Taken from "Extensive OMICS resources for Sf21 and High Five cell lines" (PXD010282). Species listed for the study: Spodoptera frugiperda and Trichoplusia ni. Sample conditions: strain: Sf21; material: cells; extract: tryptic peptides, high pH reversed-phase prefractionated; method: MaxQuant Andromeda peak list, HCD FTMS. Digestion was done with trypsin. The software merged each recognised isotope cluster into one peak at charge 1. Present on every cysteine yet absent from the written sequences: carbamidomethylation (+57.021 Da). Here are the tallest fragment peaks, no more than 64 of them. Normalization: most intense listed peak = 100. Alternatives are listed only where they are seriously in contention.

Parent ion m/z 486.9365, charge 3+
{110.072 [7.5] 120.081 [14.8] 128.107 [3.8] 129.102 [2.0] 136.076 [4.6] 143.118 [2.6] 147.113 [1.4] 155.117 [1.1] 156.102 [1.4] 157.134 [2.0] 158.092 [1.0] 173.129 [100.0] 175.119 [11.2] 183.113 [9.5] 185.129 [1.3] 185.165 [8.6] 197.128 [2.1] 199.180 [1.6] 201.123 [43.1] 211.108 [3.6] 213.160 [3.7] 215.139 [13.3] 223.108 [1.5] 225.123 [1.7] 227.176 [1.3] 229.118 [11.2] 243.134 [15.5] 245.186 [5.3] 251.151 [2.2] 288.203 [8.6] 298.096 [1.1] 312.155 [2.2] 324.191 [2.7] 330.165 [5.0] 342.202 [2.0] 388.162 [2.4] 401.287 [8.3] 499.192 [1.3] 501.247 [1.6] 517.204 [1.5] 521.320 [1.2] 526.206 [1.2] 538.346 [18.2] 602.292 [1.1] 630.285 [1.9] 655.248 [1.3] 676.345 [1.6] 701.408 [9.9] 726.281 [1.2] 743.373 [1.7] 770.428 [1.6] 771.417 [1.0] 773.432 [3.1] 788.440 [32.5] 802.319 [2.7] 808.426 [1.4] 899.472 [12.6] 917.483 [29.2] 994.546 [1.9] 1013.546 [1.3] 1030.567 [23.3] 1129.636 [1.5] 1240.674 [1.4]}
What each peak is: 173.129 a2 | 201.123 b2 | 788.440 y6 | 917.483 y7 | 1030.567 y8 | 538.346 y4 | 243.134 internal LE | 215.139 internal LE-28 | 899.472 y7-18 | 229.118 internal EV | 175.119 y1 | 701.408 y5 | 183.113 b2-18 | 185.165 internal VL-28 | 288.203 y2 | 401.287 y3 | 110.072 immonium H | 330.165 b3 | 136.076 immonium Y | 213.160 internal VL | 211.108 internal EV-18 | 324.191 internal LEV-18 | 388.162 internal SYH | 251.151 internal HL | 312.155 b3-18 | 342.202 internal LEV | 225.123 internal LE-18 | 770.428 y6-18 | 199.180 internal LL-28 | 501.247 internal SYHL | 517.204 internal ESYH | 1129.636 y9 | 1240.674 y10-18 | 227.176 internal LL | 1013.546 y8-17 | 521.320 y4-17 | 158.092 y1-17 | 771.417 y6-17
Leading candidate: SLEVLESYHLLR
Conf.: 0.99
Formula: C66H107N17O20
Intensity explained: 87%
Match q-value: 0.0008
Precursor neutral mass: 1457.788 Da